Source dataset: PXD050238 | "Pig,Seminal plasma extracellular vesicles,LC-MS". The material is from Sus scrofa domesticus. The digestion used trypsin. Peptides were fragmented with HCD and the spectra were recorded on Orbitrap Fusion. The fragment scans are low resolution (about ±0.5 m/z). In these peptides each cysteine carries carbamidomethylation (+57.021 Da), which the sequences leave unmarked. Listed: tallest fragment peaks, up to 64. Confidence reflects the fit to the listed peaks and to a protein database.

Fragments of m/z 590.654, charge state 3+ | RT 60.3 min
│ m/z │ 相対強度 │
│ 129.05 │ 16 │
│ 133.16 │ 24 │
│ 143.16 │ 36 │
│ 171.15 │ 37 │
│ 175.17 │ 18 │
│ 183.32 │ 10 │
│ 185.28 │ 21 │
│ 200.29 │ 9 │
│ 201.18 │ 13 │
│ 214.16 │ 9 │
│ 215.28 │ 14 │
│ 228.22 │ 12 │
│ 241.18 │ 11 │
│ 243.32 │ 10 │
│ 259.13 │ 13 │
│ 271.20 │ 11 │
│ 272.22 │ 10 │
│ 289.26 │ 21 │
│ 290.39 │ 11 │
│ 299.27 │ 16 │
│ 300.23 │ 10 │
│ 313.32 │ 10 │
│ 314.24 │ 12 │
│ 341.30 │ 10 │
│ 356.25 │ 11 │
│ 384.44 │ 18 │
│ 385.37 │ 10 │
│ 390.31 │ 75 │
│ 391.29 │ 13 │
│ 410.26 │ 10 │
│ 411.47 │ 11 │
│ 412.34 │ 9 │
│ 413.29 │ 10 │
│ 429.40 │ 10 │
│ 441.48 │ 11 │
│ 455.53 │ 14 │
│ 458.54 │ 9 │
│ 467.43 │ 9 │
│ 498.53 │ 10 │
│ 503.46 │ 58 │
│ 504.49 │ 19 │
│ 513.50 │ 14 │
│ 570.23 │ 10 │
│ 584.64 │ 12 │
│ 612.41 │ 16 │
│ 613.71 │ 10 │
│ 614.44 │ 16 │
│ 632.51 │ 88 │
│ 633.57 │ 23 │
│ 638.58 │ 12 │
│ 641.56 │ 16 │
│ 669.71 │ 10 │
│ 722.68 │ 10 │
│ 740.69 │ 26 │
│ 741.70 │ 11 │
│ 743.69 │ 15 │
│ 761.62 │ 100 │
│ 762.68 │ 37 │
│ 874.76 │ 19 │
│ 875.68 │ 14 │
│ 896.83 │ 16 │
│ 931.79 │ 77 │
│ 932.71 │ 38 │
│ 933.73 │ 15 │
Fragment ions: 143.16 = a2, 171.15 = b2, 175.17 = y1, 200.29 = a3, 228.22 = b3, 289.26 = y2, 299.27 = b4, 390.31 = y3, 391.29 = y3 iso1, 503.46 = y4, 504.49 = y4 iso1, 570.23 = b13++, 612.41 = b7, 614.44 = y5-H2O, 632.51 = y5, 633.57 = y5 iso1, 740.69 = b9, 761.62 = y6, 762.68 = y6 iso1, 874.76 = y7, 875.68 = y7 iso1, 896.83 = b11, 931.79 = y8, 932.71 = y8 iso1
Best hit: VAGALAEAGVGLEEITNR (almost certain, 99%)
PTMs: none; Elemental formula: C75H128N22O27; Explained intensity: 62%; Bonds covered: 13 of 17; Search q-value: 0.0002; Precursor neutral mass: 1768.940 Da